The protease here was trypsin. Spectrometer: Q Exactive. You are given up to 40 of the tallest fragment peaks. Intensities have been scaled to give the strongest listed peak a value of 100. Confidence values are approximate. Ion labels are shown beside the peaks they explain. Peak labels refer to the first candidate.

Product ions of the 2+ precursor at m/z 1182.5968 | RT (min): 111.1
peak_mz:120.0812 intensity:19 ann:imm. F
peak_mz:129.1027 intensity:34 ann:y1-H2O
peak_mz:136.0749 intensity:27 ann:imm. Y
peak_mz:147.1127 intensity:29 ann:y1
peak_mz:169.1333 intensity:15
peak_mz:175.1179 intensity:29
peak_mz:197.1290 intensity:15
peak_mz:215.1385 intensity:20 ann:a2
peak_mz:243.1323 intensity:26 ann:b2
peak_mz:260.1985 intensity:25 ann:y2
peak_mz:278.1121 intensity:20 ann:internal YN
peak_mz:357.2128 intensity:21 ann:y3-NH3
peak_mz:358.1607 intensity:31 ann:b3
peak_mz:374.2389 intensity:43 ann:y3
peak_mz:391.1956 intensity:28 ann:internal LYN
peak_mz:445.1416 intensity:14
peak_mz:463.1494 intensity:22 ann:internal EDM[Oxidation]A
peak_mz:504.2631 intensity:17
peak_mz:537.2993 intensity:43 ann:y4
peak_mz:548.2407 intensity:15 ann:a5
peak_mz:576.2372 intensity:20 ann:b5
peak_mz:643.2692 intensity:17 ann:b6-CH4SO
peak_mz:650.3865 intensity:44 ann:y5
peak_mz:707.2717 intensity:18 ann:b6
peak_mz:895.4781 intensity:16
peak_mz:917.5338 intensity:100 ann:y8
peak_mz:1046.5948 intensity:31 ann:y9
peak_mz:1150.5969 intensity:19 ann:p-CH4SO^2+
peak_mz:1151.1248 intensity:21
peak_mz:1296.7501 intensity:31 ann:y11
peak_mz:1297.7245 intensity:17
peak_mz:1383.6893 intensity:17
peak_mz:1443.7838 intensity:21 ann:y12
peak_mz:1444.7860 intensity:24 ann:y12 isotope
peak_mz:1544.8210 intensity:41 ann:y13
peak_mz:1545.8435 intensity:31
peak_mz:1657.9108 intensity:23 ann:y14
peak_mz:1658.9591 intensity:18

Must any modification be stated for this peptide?
Yes: oxidation on M4.

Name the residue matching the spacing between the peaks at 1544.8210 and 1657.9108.
That is a gap of 113.0898, so it matches leucine or isoleucine (L/I) (residue mass 113.0841).

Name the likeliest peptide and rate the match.
IEDM[Oxidation]AMLTFLHEPAVLYNLK
Confidence: 0.90
Alternatives: IEDMAM[Oxidation]LTFLHEPAVLYNLK (confidence 0.10)
The doubt is over which residue is modified.

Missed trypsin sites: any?
None were missed.

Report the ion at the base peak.
m/z 917.5338: y8, the last 8 residues (PAVLYNLK), charge 1+.